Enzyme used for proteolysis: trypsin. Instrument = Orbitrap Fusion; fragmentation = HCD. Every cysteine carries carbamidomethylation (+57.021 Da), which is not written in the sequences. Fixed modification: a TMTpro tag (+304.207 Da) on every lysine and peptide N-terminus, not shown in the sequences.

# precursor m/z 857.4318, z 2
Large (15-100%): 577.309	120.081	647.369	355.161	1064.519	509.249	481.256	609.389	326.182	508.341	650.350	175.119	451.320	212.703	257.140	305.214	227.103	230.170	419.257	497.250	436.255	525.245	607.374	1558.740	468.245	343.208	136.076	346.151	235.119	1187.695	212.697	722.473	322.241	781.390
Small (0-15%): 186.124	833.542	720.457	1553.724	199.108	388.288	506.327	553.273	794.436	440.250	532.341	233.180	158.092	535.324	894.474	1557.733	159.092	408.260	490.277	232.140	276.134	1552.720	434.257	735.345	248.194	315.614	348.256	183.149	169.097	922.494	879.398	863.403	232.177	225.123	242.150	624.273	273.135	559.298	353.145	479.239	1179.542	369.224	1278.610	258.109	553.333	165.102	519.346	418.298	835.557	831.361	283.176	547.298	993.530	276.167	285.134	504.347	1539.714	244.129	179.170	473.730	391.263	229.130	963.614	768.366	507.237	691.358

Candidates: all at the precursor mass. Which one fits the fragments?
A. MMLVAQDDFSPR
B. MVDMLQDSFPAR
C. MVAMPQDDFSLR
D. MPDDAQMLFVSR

Option B: MVDMLQDSFPAR. Count of matched b and y ions: 3 for A, 12 for B, 5 for C and 3 for D.

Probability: 99%
Interpreted peaks:
- 120.081: immonium F
- 158.092: y1-NH3
- 175.119: y1
- 229.130: y2-NH3
- 305.214: whole tag
- 326.182: y3-NH3
- 343.208: y3
- 408.260: a1
- 436.255: b1
- 490.277: y4
- 535.324: b2
- 559.298: y5-H2O
- 577.309: y5
- 650.350: b3
- 781.390: b4
- 894.474: b5
- 1064.519: y9
- 1179.542: y10
- 1278.610: y11